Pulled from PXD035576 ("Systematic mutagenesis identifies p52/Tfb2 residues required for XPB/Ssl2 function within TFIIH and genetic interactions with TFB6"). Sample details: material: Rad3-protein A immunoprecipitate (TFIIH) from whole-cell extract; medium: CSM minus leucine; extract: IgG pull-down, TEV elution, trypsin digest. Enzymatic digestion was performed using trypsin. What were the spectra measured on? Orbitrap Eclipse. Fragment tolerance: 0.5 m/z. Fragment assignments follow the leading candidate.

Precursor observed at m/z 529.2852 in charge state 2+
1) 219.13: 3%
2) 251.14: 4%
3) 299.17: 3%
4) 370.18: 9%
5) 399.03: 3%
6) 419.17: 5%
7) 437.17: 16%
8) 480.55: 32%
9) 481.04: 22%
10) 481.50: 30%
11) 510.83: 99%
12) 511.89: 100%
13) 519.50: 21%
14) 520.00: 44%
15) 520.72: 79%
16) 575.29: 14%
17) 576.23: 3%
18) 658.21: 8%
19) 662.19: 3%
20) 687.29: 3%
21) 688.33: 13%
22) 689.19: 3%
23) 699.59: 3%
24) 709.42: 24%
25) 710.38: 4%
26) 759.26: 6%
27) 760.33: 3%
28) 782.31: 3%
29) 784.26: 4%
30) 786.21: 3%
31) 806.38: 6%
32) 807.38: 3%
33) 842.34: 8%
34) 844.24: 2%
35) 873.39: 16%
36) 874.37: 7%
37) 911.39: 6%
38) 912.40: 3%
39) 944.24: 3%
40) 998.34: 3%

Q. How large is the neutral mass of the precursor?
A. It comes to 1056.556 Da, via (m/z − 1.00728) × 2.

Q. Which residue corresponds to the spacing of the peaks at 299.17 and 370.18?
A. Observed difference: 71.01. Matching residue: alanine (A). Residue mass: 71.04.

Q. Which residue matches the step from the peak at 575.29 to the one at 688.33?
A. The gap amounts to 113.04; the matching residue is leucine or isoleucine (L/I) at residue mass 113.08.

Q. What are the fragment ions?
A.
299.17 → b3
370.18 → b4
437.17 → y8^2+
520.72 → precursor-H2O^2+
575.29 → y5
576.23 → y5 isotope
688.33 → y6
689.19 → y6 isotope
782.31 → b8
873.39 → y8
874.37 → y8 isotope
911.39 → b9
912.40 → b9 isotope

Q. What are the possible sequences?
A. ALNAINNAEK (firm)

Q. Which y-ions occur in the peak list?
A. y5, y6 and y8.

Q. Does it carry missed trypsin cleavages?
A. Zero missed sites.